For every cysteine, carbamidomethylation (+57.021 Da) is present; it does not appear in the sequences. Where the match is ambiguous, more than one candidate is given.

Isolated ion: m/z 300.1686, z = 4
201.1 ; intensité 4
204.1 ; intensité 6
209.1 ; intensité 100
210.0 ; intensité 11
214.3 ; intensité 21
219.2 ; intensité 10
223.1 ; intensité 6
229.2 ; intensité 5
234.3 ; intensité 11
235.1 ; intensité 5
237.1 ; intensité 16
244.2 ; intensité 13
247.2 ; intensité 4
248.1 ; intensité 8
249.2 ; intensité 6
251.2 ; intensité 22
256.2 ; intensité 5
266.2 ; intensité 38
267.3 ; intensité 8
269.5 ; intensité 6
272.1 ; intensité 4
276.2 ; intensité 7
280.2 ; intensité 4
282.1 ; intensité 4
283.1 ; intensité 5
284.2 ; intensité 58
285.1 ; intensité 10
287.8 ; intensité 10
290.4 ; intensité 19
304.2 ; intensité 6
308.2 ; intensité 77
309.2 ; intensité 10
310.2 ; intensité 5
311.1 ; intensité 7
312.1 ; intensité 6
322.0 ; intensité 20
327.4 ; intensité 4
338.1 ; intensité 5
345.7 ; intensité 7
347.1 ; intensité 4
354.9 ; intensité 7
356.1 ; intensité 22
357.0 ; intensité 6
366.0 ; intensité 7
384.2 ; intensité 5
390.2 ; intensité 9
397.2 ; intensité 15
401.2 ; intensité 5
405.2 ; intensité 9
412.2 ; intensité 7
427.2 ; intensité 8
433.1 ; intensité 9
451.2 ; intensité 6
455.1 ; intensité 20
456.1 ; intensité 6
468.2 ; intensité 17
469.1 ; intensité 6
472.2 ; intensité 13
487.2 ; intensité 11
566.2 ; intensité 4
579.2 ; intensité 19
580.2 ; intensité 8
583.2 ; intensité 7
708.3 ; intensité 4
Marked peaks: 284.2: y2, 397.2: y3, 468.2: y4, 219.2: b2, 356.1: b3, 455.1: b4, 401.2: b7 2+, 266.2: y2-H2O, 451.2: y4-NH3, 338.1: b3-H2O, 427.2: a4, 357.0: b3 M+1, 456.1: b4 M+1, 469.1: y4 M+1
Top hit: FAHVFQAIHK
Confidence: high, 98%
Mods: none | Molecular formula: C58H84N16O12 | Theoretical neutral mass: 1196.6455 Da | Mass error: -0.1 ppm | Intensity explained: 27% | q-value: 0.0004 | Source protein: Probable cytosol aminopeptidase (pepA, O32106) | Species: Bacillus subtilis

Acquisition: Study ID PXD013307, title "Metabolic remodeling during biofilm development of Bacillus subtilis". The sample was taken from Bacillus subtilis subsp. subtilis NCIB 3610 = ATCC 6051 = DSM 10. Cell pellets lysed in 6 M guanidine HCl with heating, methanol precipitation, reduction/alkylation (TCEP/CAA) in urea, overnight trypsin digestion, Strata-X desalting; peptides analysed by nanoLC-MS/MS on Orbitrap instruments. The sample: strain: NCIB 3610; material: pellicle biofilm cells; time: 28 h. The protein sample was treated with trypsin for digestion. How were the ions fragmented? By HCD. Fragment tolerance: 0.5 m/z.